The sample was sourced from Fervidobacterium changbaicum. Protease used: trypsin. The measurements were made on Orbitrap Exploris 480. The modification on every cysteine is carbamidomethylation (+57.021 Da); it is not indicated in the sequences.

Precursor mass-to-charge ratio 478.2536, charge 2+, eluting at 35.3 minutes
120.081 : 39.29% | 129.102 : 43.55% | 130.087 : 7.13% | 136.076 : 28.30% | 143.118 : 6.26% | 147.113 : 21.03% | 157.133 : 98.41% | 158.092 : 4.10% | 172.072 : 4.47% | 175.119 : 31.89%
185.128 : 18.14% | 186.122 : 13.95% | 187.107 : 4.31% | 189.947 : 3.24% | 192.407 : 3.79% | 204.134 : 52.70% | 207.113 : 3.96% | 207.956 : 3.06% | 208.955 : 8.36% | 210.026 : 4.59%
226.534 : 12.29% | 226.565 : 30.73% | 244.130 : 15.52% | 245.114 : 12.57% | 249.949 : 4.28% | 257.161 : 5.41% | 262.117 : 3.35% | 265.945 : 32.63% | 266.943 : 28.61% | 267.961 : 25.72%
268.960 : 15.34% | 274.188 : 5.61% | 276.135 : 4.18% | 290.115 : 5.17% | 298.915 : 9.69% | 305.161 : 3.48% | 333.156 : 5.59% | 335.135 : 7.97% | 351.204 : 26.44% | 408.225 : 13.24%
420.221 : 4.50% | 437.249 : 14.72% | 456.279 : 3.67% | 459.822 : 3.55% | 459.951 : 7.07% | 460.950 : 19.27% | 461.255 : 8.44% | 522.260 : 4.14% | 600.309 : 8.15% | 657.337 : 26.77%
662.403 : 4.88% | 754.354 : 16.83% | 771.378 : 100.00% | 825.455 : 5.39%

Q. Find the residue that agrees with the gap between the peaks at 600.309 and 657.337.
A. The difference is 57.028, which corresponds to glycine (G), residue mass 57.021.

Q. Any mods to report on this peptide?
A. None to report.

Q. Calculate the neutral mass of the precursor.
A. The value is 954.493 Da, the product of (m/z − 1.00728) and 2.

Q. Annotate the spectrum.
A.
- 175.119: y1 +R
- 274.188: y2 +V
- 437.249: y3 +Y
- 600.309: y4 +Y
- 657.337: y5 +G
- 771.378: y6 +N
- 185.128: b2 +AI
- 158.092: y1-NH3
- 257.161: y2-NH3
- 420.221: y3-NH3
- 754.354: y6-NH3
- 157.133: a2
- 172.072: int. NG
- 335.135: int. NGY
- 136.076: immonium Y

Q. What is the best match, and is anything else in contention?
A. AINGYYVR [0.99]

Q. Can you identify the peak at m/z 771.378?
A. The signal at m/z 771.378 corresponds to y6, namely the last 6 residues (NGYYVR), charge 1+.

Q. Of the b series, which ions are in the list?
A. b2.